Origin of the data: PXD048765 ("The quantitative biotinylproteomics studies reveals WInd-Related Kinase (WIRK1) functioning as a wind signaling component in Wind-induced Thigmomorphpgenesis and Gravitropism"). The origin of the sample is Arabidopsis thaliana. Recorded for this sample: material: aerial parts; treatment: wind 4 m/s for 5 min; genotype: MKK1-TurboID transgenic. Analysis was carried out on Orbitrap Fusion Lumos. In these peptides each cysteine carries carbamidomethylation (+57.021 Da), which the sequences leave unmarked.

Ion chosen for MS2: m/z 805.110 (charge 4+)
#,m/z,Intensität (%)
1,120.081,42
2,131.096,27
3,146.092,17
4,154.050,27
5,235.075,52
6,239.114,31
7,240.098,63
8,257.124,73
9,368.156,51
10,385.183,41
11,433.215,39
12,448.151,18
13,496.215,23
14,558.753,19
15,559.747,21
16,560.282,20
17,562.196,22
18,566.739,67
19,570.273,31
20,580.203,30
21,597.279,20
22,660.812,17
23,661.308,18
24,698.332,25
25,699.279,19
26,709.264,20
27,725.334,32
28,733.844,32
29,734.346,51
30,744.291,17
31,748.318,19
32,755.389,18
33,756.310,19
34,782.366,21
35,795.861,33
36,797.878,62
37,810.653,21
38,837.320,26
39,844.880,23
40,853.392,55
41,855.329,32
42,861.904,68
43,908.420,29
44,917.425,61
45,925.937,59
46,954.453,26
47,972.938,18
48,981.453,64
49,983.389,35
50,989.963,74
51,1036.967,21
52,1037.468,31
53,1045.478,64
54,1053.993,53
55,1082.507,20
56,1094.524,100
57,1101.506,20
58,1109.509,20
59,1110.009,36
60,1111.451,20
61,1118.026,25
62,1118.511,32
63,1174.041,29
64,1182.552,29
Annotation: y4 = 433.215, y5 +H = 570.273, y6 +Q = 698.332, y8 +QQ = 954.453, y9 +Q = 1082.507, y12(2+) +QQQ = 733.844, y13(2+) +Q = 797.878, y14(2+) +Q = 861.904, y15(2+) +Q = 925.937, y16(2+) +Q = 989.963, y17(2+) +Q = 1053.993, y18(2+) +Q = 1118.026, b2 +SM[+15.9949] = 235.075, b7 = 580.203, b9 +FQ = 855.329, b10 +Q = 983.389, b11 +Q = 1111.451, y10-NH3(2+) = 597.279, y11-H2O(2+) = 660.812, y11-NH3(2+) = 661.308, y12-NH3(2+) = 725.334, y14-NH3(2+) = 853.392, y15-NH3(2+) = 917.425, y16-NH3(2+) = 981.453, y17-NH3(2+) = 1045.478, y18-NH3(2+) = 1109.509, b5-H2O = 448.151, b7-H2O = 562.196, b8-H2O = 709.264, b9-H2O = 837.320, int QQ = 257.124, int QQQ = 385.183, imm(F) = 120.081, y12(2+) M+1 = 734.346, y18-NH3(2+) M+1 = 1110.009, y18(2+) M+1 = 1118.511
Peptide call: SM[+15.9949]SGSGGFQQQQQQQQQQQQQQQHGNSR
P(correct): 0.99
Modified residues: oxidation on M2; Elemental formula: C125H197N49O50S; Calculated monoisotopic mass: 3216.4100 Da; Bonds covered: 15 of 27; From protein: Protein indeterminate-domain 5, chloroplastic (IDD5, Q9ZUL3); Observed mass: 3216.411 Da; Order not shown by the fragments: S1-M2, S3-G7, F8-Q9, G25-R28